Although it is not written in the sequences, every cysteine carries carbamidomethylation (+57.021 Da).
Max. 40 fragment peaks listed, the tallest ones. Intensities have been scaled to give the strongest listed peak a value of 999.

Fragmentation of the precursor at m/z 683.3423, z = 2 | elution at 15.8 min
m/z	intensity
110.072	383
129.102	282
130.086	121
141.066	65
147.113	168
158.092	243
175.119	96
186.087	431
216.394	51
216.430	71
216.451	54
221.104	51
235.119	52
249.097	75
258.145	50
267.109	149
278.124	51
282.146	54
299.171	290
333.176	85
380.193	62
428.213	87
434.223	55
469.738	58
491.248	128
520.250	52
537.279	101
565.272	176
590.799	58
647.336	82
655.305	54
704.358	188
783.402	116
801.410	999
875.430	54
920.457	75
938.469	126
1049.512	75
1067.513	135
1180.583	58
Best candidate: NAIEHPGGVGTGEK
Reliability: 0.99
Not ruled out: none in contention
Mass error: +1.2 ppm; Share of listed intensity explained: 90%; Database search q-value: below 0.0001; Source protein: CAP GLY domain containing linker protein 1 (EmuJ_000804700, A0A068YE46); Observed mass: 1364.670 Da
Ion assignments:
immonium H 110.072
y1-H2O 129.102
y1-NH3 130.086
y1 147.113
a2 158.092
b2 186.087
internal HP 235.119
internal EH-H2O 249.097
y2-H2O 258.145
internal EH 267.109
b3-NH3 282.146
b3 299.171
y3 333.176
internal IEH 380.193
b4 428.213
y4 434.223
y10++ 469.738
y5 491.248
a5 537.279
b5 565.272
y12++ 590.799
y7 647.336
y8 704.358
y9-H2O 783.402
y9 801.410
b9 875.430
y10-H2O 920.457
y10 938.469
y11-H2O 1049.512
y11 1067.513
y12 1180.583

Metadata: Species of origin: Echinococcus multilocularis. The sample: material: metacestode vesicle tissue; method: nanoLC C18, Q Exactive, data-dependent label-free. The proteins underwent trypsin digestion. Precursor fragmentation: HCD.